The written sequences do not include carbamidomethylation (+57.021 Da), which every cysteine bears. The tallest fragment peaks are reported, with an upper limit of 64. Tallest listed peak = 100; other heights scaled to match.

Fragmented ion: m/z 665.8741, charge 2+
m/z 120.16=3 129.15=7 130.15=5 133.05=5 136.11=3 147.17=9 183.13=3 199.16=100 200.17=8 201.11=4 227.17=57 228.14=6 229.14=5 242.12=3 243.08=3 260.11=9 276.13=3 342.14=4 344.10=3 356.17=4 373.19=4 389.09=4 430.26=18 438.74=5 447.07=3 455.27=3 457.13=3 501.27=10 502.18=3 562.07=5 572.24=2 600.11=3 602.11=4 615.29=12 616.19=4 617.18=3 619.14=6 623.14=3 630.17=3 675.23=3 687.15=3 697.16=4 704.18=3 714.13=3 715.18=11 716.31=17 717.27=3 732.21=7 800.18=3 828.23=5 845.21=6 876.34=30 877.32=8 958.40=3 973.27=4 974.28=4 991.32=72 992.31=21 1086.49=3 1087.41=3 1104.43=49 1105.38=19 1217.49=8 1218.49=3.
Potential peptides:
1. ILIDCTNAGLIK: 0.99
Modifications: only the fixed ones
Chemical formula: C58H103N15O18S
Calculated monoisotopic mass: 1329.7326 Da
Cleavages seen: 9 of 11
Observed mass: 1329.734 Da
Residues the ladder does not order: C5-N7
Labelled peaks: 147.17 = y1; 199.16 = a2; 227.17 = b2; 242.12 = y2-H2O; 260.11 = y2; 356.17 = y3-NH3; 373.19 = y3; 430.26 = y4; 438.74 = y8++; 455.27 = b4; 501.27 = y5; 502.18 = y5 isotope; 615.29 = b5 or y6; 716.31 = y7 or b6; 876.34 = y8; 877.32 = y8 isotope; 958.40 = b9; 991.32 = y9; 992.31 = y9 isotope; 1086.49 = y10-H2O; 1104.43 = y10; 1105.38 = y10 isotope; 1217.49 = y11; 1218.49 = y11 isotope

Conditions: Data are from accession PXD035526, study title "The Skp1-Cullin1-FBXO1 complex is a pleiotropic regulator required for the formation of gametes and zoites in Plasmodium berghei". The origin of the sample is Plasmodium berghei anka. Experimental condition: strain: ANKA; extract: anti-HA co-immunoprecipitation. Fragment tolerance: 0.5 m/z.